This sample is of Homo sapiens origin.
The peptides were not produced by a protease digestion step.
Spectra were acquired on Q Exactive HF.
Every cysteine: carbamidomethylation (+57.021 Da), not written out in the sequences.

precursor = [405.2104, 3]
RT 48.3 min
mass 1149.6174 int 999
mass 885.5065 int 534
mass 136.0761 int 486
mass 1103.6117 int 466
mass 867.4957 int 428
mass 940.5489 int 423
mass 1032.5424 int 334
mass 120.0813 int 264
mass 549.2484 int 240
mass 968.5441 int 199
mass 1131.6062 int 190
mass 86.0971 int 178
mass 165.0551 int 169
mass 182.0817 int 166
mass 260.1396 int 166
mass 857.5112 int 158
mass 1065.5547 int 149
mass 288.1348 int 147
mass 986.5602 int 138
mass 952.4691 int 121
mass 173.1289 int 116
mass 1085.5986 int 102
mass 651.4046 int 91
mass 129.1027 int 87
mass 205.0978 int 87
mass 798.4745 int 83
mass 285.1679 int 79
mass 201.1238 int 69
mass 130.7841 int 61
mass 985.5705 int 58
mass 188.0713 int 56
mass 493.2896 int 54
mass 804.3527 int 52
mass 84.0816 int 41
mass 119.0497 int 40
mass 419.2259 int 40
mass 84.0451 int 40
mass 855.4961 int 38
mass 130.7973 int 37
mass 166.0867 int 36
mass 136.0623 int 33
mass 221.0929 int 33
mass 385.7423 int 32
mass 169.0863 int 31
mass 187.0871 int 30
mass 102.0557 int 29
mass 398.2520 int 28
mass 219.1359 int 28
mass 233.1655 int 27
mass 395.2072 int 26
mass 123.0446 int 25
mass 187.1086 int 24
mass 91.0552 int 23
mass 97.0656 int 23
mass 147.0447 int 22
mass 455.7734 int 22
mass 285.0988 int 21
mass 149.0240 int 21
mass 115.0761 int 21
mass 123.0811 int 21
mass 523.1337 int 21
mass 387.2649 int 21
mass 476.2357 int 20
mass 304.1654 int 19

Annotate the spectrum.
y1 +Y 182.0817
b2 +RQ 285.1679
b3 +L 398.2520
b5 +PR 651.4046
b6 +F 798.4745
b7 +S 885.5065
b8 +M(ox) 1032.5424
b7-H2O 867.4957
b8-CH4SO 968.5441
a7 857.5112
imm. Q-NH3 84.0451
imm. L/I 86.0971
imm. F 120.0813
imm. Y 136.0761

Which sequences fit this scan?
RQLPRFSM(ox)Y [very strong]

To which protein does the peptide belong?
BBSome complex member BBS2 (BBS2, Q9BXC9), residues 476 to 484.